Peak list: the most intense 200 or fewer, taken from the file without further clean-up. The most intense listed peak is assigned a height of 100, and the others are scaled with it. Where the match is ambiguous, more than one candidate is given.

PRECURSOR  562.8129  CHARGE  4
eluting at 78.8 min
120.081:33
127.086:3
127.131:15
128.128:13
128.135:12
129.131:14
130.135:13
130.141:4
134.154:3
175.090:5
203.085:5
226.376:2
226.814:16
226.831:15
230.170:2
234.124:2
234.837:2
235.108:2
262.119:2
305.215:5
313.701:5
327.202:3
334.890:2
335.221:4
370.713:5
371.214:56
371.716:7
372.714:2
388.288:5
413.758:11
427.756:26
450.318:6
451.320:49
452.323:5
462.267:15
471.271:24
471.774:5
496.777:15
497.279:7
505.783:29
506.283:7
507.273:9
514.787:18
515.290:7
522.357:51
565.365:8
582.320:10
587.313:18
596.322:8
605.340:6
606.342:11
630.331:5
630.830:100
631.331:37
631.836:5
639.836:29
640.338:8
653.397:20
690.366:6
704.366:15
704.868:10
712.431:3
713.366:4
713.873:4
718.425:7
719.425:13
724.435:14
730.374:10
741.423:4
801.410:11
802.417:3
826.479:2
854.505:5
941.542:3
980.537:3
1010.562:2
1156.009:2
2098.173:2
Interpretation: [TMTpro]-IAHDISSYSFVAMAK[TMTpro] 0.99
Modified residues: a TMTpro tag on the N-terminus and a TMTpro tag on K15 | Formula: C90[13C]14H164N20[15N]4O28S | Precursor mass error: +0.3 ppm | Share of listed intensity explained: 75% | Bonds covered: 12 of 14 | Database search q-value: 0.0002 | Neutral mass: 2247.222 Da | Stretches of unproven order: I1-H3
Interpreted peaks: imm F 120.081, reporter ion 127.131, reporter ion 128.128, reporter ion 128.135, reporter ion 129.131, reporter ion 130.135, reporter ion 130.141, reporter ion 134.154, internal AM-CO 175.090, internal AM 203.085, internal SF 235.108, whole tag 305.215, b3²⁺ 313.701, y3²⁺ 327.202, b4²⁺ 371.214, b4²⁺ isotope 371.716, b5²⁺ 427.756, y1 451.320, y1 isotope 452.323, b6-H2O²⁺ 462.267, b6²⁺ 471.271, b6²⁺ isotope 471.774, b7-H2O²⁺ 505.783, b7-H2O²⁺ isotope 506.283, b7²⁺ 514.787, b7²⁺ isotope 515.290, y2 522.357, b8²⁺ 596.322, b9-H2O²⁺ 630.830, b9-H2O²⁺ isotope 631.331, b9-H2O²⁺ 2nd isotope 631.836, b9²⁺ 639.836, b9²⁺ isotope 640.338, y3 653.397, b10-H2O²⁺ 704.366, b10-H2O²⁺ isotope 704.868, b10²⁺ 713.366, b10²⁺ isotope 713.873, y4 724.435, b4 741.423, b5 854.505, b6 941.542, b7-H2O 1010.562

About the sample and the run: Protein digestion was performed with trypsin. Mass spectrometer used: Orbitrap Fusion Lumos.